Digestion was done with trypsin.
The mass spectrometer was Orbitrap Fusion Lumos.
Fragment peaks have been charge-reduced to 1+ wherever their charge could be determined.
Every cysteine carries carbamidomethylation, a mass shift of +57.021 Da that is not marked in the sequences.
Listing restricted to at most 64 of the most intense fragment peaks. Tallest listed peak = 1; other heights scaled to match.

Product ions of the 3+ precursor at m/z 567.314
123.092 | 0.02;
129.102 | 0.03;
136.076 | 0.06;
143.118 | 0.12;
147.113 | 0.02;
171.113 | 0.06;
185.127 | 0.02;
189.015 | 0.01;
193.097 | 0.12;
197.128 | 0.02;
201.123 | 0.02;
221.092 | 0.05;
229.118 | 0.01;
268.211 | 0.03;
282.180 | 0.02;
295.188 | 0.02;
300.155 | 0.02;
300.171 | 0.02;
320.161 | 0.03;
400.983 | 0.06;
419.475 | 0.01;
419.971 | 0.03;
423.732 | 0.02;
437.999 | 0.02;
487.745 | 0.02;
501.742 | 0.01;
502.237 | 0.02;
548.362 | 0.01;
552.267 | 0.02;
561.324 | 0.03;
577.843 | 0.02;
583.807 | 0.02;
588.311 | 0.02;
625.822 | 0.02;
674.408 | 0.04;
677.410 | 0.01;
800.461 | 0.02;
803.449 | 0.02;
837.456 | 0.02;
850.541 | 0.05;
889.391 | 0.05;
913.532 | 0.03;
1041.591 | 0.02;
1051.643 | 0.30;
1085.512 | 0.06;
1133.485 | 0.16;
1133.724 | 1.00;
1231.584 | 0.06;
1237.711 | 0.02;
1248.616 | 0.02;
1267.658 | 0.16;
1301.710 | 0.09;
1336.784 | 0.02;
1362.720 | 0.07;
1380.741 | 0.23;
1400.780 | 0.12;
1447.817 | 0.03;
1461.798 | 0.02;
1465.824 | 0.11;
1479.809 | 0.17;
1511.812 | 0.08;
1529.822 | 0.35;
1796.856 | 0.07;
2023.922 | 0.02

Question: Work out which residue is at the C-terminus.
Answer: Arginine, written R.

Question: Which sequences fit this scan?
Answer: AVEVM(ox)IQHVENLK(+8)R(+10)
Match probability: 0.99

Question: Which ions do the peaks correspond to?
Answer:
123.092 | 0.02 [none];
129.102 | 0.03 [none];
136.076 | 0.06 [none];
143.118 | 0.12 [a2];
147.113 | 0.02 [none];
171.113 | 0.06 [b2];
185.127 | 0.02 [y1];
189.015 | 0.01 [none];
193.097 | 0.12 [none];
197.128 | 0.02 [none];
201.123 | 0.02 [none];
221.092 | 0.05 [none];
229.118 | 0.01 [none];
268.211 | 0.03 [none];
282.180 | 0.02 [none];
295.188 | 0.02 [none];
300.155 | 0.02 [b3];
300.171 | 0.02 [none];
320.161 | 0.03 [none];
400.983 | 0.06 [none];
419.475 | 0.01 [none];
419.971 | 0.03 [none];
423.732 | 0.02 [none];
437.999 | 0.02 [none];
487.745 | 0.02 [none];
501.742 | 0.01 [none];
502.237 | 0.02 [none];
548.362 | 0.01 [y4];
552.267 | 0.02 [none];
561.324 | 0.03 [none];
577.843 | 0.02 [y9++];
583.807 | 0.02 [none];
588.311 | 0.02 [none];
625.822 | 0.02 [none];
674.408 | 0.04 [none];
677.410 | 0.01 [y5];
800.461 | 0.02 [none];
803.449 | 0.02 [none];
837.456 | 0.02 [none];
850.541 | 0.05 [none];
889.391 | 0.05 [none];
913.532 | 0.03 [y7];
1041.591 | 0.02 [y8];
1051.643 | 0.30 [none];
1085.512 | 0.06 [none];
1133.485 | 0.16 [none];
1133.724 | 1.00 [none];
1231.584 | 0.06 [none];
1237.711 | 0.02 [y10-CH4SO];
1248.616 | 0.02 [none];
1267.658 | 0.16 [none];
1301.710 | 0.09 [y10];
1336.784 | 0.02 [y11-CH4SO];
1362.720 | 0.07 [none];
1380.741 | 0.23 [none];
1400.780 | 0.12 [y11];
1447.817 | 0.03 [none];
1461.798 | 0.02 [none];
1465.824 | 0.11 [y12-CH4SO];
1479.809 | 0.17 [none];
1511.812 | 0.08 [y12-H2O];
1529.822 | 0.35 [y12];
1796.856 | 0.07 [none];
2023.922 | 0.02 [none]

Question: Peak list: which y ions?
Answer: y1, y4, y5, y7, y8, y9, y10, y11 and y12.

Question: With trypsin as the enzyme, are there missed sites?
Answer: There are none.

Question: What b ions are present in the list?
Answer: b2 and b3.